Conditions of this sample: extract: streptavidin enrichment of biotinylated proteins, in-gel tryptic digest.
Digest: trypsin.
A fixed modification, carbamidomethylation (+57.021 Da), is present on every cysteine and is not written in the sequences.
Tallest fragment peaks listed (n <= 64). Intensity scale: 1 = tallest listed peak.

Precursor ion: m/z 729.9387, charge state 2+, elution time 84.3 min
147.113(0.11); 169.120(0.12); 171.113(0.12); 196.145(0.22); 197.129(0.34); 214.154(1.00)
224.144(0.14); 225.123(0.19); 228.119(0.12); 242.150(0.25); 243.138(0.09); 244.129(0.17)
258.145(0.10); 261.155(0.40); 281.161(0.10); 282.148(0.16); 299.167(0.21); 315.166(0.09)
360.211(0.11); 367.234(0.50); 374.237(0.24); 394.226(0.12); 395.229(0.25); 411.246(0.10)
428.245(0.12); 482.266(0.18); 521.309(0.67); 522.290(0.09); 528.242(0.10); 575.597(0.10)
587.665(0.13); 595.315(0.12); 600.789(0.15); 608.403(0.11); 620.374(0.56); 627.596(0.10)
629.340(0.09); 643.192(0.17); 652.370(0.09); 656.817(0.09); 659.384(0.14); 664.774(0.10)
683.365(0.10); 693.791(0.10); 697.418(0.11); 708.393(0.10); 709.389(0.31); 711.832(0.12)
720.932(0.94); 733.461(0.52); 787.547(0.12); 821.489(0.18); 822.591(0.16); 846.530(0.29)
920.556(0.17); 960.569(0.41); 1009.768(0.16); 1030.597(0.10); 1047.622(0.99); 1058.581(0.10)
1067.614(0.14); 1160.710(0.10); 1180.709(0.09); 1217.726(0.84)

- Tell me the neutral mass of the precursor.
  First m/z − 1.00728, then × 2: 1457.863 Da.

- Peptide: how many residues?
  Length: 13 residues.

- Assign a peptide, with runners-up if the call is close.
  QIGISNIIVFLNK
Confidence in the match: 99%

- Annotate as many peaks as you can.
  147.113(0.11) y1; 169.120(0.12) none; 171.113(0.12) IG internal; 196.145(0.22) none; 197.129(0.34) none; 214.154(1.00) a2
224.144(0.14) b2-H2O; 225.123(0.19) b2-NH3; 228.119(0.12) none; 242.150(0.25) b2; 243.138(0.09) none; 244.129(0.17) y2-NH3
258.145(0.10) GIS internal; 261.155(0.40) y2; 281.161(0.10) b3-H2O; 282.148(0.16) b3-NH3; 299.167(0.21) b3; 315.166(0.09) ISN internal
360.211(0.11) none; 367.234(0.50) y6 2+; 374.237(0.24) y3; 394.226(0.12) none; 395.229(0.25) b4-NH3; 411.246(0.10) none
428.245(0.12) none; 482.266(0.18) b5-NH3; 521.309(0.67) y4; 522.290(0.09) none; 528.242(0.10) none; 575.597(0.10) none
587.665(0.13) none; 595.315(0.12) b6-H2O; 600.789(0.15) none; 608.403(0.11) none; 620.374(0.56) y5; 627.596(0.10) none
629.340(0.09) none; 643.192(0.17) none; 652.370(0.09) none; 656.817(0.09) none; 659.384(0.14) none; 664.774(0.10) none
683.365(0.10) none; 693.791(0.10) none; 697.418(0.11) none; 708.393(0.10) b7-H2O; 709.389(0.31) b7-NH3; 711.832(0.12) none
720.932(0.94) parent-H2O 2+; 733.461(0.52) y6; 787.547(0.12) none; 821.489(0.18) b8-H2O; 822.591(0.16) none; 846.530(0.29) none
920.556(0.17) b9-H2O; 960.569(0.41) none; 1009.768(0.16) none; 1030.597(0.10) y9-NH3; 1047.622(0.99) y9; 1058.581(0.10) none
1067.614(0.14) b10-H2O; 1160.710(0.10) y10; 1180.709(0.09) b11-H2O; 1217.726(0.84) y11

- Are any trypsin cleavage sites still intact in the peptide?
  Missed cleavages: none.

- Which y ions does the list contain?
  y1, y2, y3, y4, y5, y6, y9, y10 and y11.

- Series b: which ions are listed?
  b2 and b3.

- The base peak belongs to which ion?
  m/z 214.154 is labelled a2, which refers to the first 2 residues (QI), charge 1+, minus CO.